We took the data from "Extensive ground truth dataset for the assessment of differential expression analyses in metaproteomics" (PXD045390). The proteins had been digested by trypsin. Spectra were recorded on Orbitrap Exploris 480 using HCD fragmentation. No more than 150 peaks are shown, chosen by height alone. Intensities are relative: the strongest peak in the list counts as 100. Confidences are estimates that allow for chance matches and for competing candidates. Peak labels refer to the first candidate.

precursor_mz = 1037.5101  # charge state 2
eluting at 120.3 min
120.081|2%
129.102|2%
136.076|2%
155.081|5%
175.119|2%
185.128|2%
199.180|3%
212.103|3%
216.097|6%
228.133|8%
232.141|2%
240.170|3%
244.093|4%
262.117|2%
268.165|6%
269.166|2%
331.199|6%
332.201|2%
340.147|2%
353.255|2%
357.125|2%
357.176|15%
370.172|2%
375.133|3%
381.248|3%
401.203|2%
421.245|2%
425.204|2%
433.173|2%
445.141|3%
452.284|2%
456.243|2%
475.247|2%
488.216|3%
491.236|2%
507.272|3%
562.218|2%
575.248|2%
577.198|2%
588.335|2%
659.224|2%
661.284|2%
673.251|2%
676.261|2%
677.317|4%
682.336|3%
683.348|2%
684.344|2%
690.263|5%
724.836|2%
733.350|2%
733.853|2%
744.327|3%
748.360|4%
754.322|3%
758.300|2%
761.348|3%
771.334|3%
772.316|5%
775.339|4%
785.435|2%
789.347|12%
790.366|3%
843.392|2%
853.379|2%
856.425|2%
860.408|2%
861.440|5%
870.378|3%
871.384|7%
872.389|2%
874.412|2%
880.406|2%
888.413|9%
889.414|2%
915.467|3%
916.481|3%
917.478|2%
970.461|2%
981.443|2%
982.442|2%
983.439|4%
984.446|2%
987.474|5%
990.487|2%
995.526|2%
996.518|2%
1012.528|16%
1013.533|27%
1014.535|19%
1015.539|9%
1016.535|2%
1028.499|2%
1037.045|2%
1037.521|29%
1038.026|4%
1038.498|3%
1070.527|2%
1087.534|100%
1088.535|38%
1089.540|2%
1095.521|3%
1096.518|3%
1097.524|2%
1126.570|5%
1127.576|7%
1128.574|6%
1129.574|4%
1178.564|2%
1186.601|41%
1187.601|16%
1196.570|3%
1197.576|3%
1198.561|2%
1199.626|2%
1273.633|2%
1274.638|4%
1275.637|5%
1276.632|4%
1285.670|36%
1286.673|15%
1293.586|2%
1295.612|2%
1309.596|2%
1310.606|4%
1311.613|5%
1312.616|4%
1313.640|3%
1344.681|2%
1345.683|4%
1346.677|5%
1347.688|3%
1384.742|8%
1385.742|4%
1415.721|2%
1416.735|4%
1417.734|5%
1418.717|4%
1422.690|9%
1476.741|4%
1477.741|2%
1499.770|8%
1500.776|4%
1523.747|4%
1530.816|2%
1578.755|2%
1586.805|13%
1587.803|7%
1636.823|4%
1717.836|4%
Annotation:
  175.119 y1 +R
  232.141 y2 +G
  491.236 y4 +QM
  677.317 y5 +W
  748.360 y6 +A
  861.440 y7 +L
  990.487 y8 +E
  1087.534 y9 +P
  1186.601 y10 +V
  1285.670 y11 +V
  1384.742 y12 +V
  1499.770 y13 +D
  1586.805 y14 +S
  1717.836 y15 +M
  228.133 b2 +LN
  357.176 b3 +E
  488.216 b4 +M
  575.248 b5 +S
  789.347 b7 +DV
  888.413 b8 +V
  987.474 b9 +V
  340.147 b3-NH3
  673.251 b6-NH3
  771.334 b7-H2O
  772.316 b7-NH3
  871.384 b8-NH3
  970.461 b9-NH3
  761.348 a7
  1028.499 precursor-H2O++
  185.128 internal LA
  216.097 internal NE-CO
  244.093 internal NE
  357.125 internal NEM-H2O
  375.133 internal NEM
  401.203 internal SDVV
  433.173 internal MSDV
  872.389 b8-NH3 isotope
  889.414 b8 isotope
  1088.535 y9 isotope
  1089.540 y9 2nd isotope
  1187.601 y10 isotope
  1286.673 y11 isotope
  1385.742 y12 isotope
  1500.776 y13 isotope
  1587.803 y14 isotope
Matches: {"LNEMSDVVVPELAWQMGR": 0.99}
Modified residues: none | Chemical formula: C90H144N24O28S2 | Cleavages seen: 15 of 17 | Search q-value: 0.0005 | Residues the ladder does not order: L1-N2, Q15-M16